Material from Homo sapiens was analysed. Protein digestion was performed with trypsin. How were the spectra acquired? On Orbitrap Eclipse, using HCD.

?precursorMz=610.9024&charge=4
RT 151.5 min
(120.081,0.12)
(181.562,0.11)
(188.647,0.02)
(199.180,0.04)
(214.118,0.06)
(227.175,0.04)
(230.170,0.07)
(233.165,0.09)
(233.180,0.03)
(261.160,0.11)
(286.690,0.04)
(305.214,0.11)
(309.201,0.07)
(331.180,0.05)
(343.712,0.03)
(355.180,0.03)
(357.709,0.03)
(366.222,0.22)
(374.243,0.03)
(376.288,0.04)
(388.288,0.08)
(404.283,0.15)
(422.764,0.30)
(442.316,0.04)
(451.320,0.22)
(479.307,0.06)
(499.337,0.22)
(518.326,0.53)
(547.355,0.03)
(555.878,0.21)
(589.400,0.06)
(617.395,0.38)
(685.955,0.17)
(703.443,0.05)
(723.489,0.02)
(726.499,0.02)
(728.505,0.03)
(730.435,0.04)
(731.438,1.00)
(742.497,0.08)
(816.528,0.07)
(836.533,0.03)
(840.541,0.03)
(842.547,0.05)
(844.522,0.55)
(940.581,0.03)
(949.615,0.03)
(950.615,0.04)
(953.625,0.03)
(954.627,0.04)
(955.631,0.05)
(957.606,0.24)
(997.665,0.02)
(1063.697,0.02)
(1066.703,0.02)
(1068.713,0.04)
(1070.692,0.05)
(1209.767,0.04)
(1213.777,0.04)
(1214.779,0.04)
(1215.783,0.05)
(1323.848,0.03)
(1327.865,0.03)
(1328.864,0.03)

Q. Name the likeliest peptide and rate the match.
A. [TMTpro]-VNVNLLIFLLNK[TMTpro]K[TMTpro]
Estimated confidence: 99%

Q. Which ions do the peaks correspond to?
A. 731.438 b4 | 844.522 b5 | 518.326 b2 | 617.395 b3 | 957.606 b6 | 451.320 y1 | 499.337 y3(2+) | 555.878 y4(2+) | 685.955 y6(2+) | 404.283 b1 | 120.081 Imm-F | 305.214 tag ion | 261.160 internal IF | 233.165 internal IF-28 | 742.497 y7(2+) | 816.528 a5 | 589.400 a3 | 214.118 internal NV | 703.443 a4 | 1070.692 b7 | 199.180 internal LL-28 | 227.175 internal LL | 442.316 y2(2+) | 376.288 a1 | 547.355 internal NK[TMTpro] | 940.581 b6-17 | 953.625 y11-17(2+) | 374.243 internal LIF | 997.665 y3

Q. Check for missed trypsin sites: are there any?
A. 1 missed, following K12.

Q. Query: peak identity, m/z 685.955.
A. It is y6(2+) at m/z 685.955: the last 6 residues (FLLNKK), charge 2+.

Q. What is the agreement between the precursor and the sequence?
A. The mass error is +1.7 ppm, as the calculated m/z is 610.9013.

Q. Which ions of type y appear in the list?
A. y1, y2, y3, y4, y6 and y7.